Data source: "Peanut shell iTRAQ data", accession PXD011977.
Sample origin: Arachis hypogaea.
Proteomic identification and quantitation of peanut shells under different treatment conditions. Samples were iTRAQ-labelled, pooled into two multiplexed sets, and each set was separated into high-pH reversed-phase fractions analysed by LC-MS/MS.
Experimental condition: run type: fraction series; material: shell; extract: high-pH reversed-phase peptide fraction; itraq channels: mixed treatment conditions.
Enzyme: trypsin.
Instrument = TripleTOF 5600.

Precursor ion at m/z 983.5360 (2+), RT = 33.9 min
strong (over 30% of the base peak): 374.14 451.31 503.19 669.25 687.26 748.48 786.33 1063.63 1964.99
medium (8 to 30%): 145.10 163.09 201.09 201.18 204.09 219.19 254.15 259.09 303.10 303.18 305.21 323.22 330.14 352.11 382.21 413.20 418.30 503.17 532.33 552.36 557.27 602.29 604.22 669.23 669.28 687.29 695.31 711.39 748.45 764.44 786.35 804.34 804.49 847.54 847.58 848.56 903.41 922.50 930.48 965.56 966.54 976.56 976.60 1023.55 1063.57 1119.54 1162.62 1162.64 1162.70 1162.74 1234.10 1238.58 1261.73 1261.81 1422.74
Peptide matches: {"[Acetyl]-MEAETTVVSEVPVTK[iTRAQ8plex]": "99%"}
Mods: acetylation on the N-terminus and an iTRAQ 8-plex tag on K15
Share of listed intensity explained: 42%
Ion assignments: 303.10 b(2), 374.14 b(3), 413.20 int(SEVP), 451.31 y(1), 503.19 b(4), 532.33 y(7)++, 552.36 y(2), 604.22 b(5), 687.26 b(6)-H2O, 748.48 y(4), 786.33 b(7)-H2O, 804.34 b(7), 847.54 y(5), 903.41 b(8), 976.60 y(6), 1063.63 y(7), 1162.70 y(8)